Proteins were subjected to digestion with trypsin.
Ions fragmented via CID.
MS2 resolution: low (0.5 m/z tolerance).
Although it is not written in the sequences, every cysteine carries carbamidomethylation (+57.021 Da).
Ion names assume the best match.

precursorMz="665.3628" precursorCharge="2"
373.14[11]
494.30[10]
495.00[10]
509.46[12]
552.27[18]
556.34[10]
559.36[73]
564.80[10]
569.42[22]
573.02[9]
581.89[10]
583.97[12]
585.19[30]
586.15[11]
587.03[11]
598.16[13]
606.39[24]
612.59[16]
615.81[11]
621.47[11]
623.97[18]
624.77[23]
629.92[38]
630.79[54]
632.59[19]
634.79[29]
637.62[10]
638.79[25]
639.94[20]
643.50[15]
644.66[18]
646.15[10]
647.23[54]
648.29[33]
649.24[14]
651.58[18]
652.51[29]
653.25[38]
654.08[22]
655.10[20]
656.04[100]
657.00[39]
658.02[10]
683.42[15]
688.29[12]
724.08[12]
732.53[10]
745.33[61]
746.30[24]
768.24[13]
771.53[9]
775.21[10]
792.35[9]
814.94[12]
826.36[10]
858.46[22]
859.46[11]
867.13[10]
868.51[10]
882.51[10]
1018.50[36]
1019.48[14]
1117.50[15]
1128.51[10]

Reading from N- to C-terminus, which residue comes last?
That is arginine (R).

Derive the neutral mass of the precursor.
The neutral mass is 1328.711 Da, from (m/z − 1.00728) × 2.

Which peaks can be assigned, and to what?
y(5) 559.36, y(6) 688.29, y(7) 745.33, y(8) 858.46, y(9) 1018.50, y(10) 1117.50, y(11)^2 615.81, b(5) 585.19, precursor-H2O^2 656.04, b(5)+i 586.15, y(7)+i 746.30, y(8)+i 859.46, y(9)+i 1019.48

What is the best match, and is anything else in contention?
VLVCIGEGDVLR
Probability correct: 0.99
Also possible: none in contention

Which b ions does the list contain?
b5.

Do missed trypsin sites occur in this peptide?
There are none.

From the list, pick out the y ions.
y5, y6, y7, y8, y9, y10 and y11.

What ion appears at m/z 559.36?
m/z 559.36 is assigned as y(5), that is, the last 5 residues (GDVLR), charge 1+.